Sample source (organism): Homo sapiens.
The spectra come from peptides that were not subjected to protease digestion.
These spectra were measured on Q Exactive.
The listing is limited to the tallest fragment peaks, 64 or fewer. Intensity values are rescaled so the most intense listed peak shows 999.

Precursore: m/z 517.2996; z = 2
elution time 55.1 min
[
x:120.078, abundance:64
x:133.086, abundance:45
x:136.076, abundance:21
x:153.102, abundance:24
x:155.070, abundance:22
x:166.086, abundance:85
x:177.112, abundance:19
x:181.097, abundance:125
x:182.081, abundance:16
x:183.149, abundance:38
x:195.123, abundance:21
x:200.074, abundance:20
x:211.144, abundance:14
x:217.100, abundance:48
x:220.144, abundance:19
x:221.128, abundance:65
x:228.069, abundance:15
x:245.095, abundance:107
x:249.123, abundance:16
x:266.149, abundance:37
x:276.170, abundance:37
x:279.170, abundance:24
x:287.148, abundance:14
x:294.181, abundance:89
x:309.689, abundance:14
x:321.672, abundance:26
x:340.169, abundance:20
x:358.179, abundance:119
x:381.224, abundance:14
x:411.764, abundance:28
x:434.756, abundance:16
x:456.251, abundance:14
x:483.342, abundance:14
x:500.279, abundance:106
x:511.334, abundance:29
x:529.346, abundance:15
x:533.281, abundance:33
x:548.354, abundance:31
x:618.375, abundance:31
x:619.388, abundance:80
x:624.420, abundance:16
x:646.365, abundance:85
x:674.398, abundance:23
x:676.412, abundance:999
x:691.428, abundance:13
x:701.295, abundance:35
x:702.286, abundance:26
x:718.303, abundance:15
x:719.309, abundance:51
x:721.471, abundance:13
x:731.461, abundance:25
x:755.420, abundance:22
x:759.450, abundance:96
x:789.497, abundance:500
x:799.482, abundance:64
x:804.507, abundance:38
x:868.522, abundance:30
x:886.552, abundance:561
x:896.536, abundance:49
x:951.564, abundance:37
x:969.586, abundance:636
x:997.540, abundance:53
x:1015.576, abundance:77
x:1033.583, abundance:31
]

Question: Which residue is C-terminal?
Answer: Phenylalanine (F).

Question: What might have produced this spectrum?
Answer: M[+15.9949]PLGARILF
Certainty: near certain

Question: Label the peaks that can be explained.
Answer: y6 (676.412); y8 (886.552); y7 (789.497); b2-CH4SO (181.097); b3 (358.179); b2 (245.095); b3-CH4SO (294.181); y1 (166.086); y5 (619.388); a2 (217.100); b8-CH4SO (804.507); internal-PL-CO (183.149); p (1033.583); y4 (548.354); b6 2+ (321.672); y2 (279.170); b7 (755.420); b3-H2O (340.169); b8 2+ (434.756); internal-PL (211.144); b7-CH4SO (691.428)

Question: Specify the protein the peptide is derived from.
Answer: Cytochrome c oxidase assembly factor 1 homolog (COA1, Q9GZY4), residues 13 to 21.